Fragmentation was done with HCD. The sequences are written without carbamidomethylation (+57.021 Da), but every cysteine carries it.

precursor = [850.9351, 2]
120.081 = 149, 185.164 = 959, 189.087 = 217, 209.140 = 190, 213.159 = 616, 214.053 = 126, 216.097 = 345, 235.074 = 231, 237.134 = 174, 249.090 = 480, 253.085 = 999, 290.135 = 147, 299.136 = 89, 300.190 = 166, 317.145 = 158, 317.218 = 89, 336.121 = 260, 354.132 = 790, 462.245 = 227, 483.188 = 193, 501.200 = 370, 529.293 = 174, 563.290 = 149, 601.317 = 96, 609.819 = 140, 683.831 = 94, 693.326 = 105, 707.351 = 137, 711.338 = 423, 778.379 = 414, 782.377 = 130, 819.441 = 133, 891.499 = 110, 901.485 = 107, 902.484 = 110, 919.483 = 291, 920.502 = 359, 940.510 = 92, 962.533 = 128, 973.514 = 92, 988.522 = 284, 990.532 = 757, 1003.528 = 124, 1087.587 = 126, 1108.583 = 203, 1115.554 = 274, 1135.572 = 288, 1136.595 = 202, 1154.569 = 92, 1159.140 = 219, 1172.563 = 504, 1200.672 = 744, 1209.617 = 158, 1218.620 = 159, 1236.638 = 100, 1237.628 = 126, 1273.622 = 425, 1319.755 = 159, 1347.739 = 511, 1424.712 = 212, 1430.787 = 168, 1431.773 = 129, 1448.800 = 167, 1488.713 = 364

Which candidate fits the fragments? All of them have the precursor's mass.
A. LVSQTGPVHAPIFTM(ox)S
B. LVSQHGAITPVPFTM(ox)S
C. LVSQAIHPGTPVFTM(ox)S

It's A: LVSQTGPVHAPIFTM(ox)S. b and y ions that find a matching peak: 16 for A, 10 for B and 10 for C.

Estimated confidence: confident
Assignments: immonium F (120.081), a2 (185.164), y2-CH4SO (189.087), int. VH-CO (209.140), b2 (213.159), int. SQ (216.097), y2-H2O (235.074), int. VH (237.134), int. TM(ox) (249.090), y2 (253.085), y3-CH4SO (290.135), int. SQT-H2O (299.136), b3 (300.190), int. SQT (317.145), y3-H2O (336.121), y3 (354.132), y4-H2O (483.188), y4 (501.200), b5 (529.293), y6-H2O (693.326), y6 (711.338), y7 (782.377), b9-H2O (901.485), b9-H2O 13C (902.484), a10 (962.533), b10-NH3 (973.514), b10 (990.532), b11 (1087.587), y11-CH4SO (1108.583), y10 (1115.554), y11-H2O (1154.569), y11 (1172.563), b12 (1200.672), y12-CH4SO (1209.617), y12 (1273.622), b13 (1347.739), y14-CH4SO (1424.712), b14-H2O (1430.787), y14 (1488.713)